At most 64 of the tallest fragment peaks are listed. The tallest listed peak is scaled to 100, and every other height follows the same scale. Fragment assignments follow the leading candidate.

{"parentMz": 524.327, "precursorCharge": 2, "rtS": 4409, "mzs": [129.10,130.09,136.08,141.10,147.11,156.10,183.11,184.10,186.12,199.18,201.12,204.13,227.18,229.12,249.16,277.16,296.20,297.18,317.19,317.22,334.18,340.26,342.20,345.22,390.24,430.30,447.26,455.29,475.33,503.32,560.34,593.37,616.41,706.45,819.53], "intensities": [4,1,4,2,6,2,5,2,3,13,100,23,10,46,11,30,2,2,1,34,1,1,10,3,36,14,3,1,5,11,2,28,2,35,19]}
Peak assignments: a2 201.12, b2 229.12, internal ILY 390.24, y6 706.45, y3 317.22, internal LY 277.16, y5 593.37, y2 204.13, y7 819.53, y4 430.30, internal LI-CO 199.18, internal LILY 503.32, internal LY-CO 249.16, internal LI 227.18, b3 342.20, y1 147.11, y1-H2O 129.10, imm. Y 136.08, y2-H2O 186.12, internal YIIG 447.26, y6-NH3 2+ 345.22, b4 455.29, y1-NH3 130.09, internal LIL 340.26
Best match: DLILYIIGK - near certain
Modifications: none
Chemical formula: C51H86N10O13
Monoisotopic mass: 1046.6376 Da
Intensity explained: 94%
Protein match: 3-isopropylmalate dehydratase large subunit (leuC, A0A857DJJ4)
Residues: 178-186
Protein's organism: Dehalobacter restrictus
Stretches of unproven order: D1-L2

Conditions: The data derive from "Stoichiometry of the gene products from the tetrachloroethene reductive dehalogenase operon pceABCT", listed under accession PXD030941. The sample under study is from Dehalobacter restrictus. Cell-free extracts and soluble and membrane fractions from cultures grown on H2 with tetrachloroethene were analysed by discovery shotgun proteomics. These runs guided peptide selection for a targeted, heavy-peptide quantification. The proteins underwent trypsin digestion. Note that the data were acquired on Orbitrap Exploris 480 with HCD fragmentation.